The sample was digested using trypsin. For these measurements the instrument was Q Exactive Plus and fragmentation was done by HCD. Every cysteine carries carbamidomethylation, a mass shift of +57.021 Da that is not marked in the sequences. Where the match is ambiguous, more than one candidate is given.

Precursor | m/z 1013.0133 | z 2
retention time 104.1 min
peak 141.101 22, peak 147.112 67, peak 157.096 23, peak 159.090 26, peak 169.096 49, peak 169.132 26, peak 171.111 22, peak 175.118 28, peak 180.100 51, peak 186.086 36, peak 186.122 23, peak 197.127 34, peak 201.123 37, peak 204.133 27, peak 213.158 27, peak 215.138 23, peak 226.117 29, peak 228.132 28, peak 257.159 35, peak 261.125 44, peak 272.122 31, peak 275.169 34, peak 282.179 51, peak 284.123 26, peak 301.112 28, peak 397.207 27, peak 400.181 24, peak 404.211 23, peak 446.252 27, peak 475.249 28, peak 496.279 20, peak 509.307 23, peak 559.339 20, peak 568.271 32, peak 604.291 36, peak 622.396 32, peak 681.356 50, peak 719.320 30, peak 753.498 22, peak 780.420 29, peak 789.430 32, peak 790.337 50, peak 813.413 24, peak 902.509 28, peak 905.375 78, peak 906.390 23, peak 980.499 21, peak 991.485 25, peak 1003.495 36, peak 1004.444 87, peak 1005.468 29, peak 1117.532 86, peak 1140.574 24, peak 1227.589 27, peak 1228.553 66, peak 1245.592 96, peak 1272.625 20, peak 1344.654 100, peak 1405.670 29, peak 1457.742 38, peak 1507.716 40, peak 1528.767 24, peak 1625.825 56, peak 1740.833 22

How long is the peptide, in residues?
21 residues in total.

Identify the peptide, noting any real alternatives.
GAGVDPALVQLVN[Deamidated]ADEAEAGK 0.95

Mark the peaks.
PA-CO internal = 141.101; y1 = 147.112; GV internal = 157.096; PA internal = 169.096; b3 = 186.086; y2-H2O = 186.122; y2 = 204.133; LV internal = 213.158; VQ internal = 228.132; y3-H2O = 257.159; GVD internal = 272.122; y3 = 275.169; PAL internal = 282.179; DPA internal = 284.123; DPAL internal = 397.207; b5 = 400.181; y4 = 404.211; y5 = 475.249; PALVQ internal = 509.307; b7 = 568.271; y6 = 604.291; b8 = 681.356; y7 = 719.320; b9 = 780.420; y16 2+ = 813.413; y9 = 905.375; y10 = 1004.444; y11 = 1117.532; y12-H2O = 1227.589; y12-NH3 = 1228.553; y12 = 1245.592; y13 = 1344.654; y14 = 1457.742; y15 = 1528.767; y16 = 1625.825

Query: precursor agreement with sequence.
m/z (calc) = 1013.0104; error = +2.9 ppm.

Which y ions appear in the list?
y1, y2, y3, y4, y5, y6, y7, y9, y10, y11, y12, y13, y14, y15 and y16.